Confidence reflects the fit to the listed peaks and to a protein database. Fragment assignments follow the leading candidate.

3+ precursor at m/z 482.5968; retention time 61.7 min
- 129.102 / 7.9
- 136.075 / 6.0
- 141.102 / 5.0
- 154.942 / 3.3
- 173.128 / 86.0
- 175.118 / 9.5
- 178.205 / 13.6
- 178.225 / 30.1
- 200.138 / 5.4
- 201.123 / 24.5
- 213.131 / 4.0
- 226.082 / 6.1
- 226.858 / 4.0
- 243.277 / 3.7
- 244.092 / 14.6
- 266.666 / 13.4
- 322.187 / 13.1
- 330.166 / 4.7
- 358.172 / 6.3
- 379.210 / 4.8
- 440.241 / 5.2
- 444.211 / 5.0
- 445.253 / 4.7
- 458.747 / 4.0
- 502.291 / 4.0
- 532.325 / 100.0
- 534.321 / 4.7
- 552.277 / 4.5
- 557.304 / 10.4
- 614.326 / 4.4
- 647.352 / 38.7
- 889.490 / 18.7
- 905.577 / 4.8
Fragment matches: 175.12 (y1), 322.19 (y2), 532.33 (y4), 266.67 (y4^2), 647.35 (y5), 889.49 (y6), 445.25 (y6^2), 201.12 (b2), 330.17 (b3), 444.21 (b4), 614.33 (y9-H2O^2), 173.13 (a2), 226.08 (EN-H2O internal), 244.09 (EN internal), 358.17 (K(+114.04)D internal)
Best hit: TVENIK(+114.04)DPLFR - almost certain, 99%
Modifications: a diglycine remnant of ubiquitin on K6; Elemental formula: C64H104N18O20; Calculated monoisotopic mass: 1444.7674 Da; Matched intensity: 74%; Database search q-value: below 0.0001; Protein: Cytoplasmic dynein 1 heavy chain 1 (DYNC1H1, Q14204)

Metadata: The sample derives from Homo sapiens. Conditions of this sample: strain: HEK293T; material: cells; extract: K-ε-GG ubiquitin remnant peptide enrichment. The digest was prepared with trypsin. Instrument: Orbitrap Fusion Lumos; fragmentation: HCD.